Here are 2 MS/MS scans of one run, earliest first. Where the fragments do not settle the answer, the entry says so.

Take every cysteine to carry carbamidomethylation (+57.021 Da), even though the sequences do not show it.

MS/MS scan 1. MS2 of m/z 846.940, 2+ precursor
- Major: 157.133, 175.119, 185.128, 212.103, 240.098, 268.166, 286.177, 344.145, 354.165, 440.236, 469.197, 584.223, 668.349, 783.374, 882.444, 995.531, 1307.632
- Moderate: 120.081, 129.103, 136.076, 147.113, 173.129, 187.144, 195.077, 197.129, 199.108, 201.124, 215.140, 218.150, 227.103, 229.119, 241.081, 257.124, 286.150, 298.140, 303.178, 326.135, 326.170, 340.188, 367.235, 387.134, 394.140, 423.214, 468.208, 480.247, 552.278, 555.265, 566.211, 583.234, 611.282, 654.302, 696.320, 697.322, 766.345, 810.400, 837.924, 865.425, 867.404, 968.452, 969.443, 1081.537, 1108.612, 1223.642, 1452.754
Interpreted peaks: none
Leading candidate: no reliable match
Measured neutral mass: 1691.865 Da
A peptide near this m/z would explain some peaks: ALTVPELTQQMFDAK (2+), giving y1 147.113, b2 185.128, y2 218.150, b3 286.177, y4 480.247, y5 611.282, y7 867.404, y8 968.452, y9 1081.537, y11 1307.632

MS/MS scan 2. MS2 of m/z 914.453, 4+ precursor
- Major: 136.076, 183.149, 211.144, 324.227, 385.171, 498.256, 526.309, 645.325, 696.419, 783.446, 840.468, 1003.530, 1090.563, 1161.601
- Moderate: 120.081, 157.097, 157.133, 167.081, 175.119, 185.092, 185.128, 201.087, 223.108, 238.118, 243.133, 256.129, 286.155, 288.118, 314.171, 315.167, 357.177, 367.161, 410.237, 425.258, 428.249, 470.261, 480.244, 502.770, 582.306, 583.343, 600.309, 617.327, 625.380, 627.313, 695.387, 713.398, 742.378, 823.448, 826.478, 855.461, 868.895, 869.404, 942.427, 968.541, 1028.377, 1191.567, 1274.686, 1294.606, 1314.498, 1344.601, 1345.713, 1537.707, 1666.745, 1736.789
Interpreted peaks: none
Leading candidate: no reliable match
Measured neutral mass: 3653.783 Da

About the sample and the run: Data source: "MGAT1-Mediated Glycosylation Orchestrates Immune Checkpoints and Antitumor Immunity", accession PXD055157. Taxon: Homo sapiens. NP-40 lysis, anti-Flag M2 immunopurification, 3×Flag peptide elution, on-bead LysC/trypsin digestion, HLB desalting; Evosep LC on CSH C18 column, Q Exactive Plus DDA (top 20, HCD). Recorded for this sample: strain: MDA-MB-468; material: cell lysate; extract: anti-Flag immunopurification, on-bead digest. The protein sample was treated with trypsin for digestion. The instrument was Q Exactive Plus, and the fragmentation method was HCD.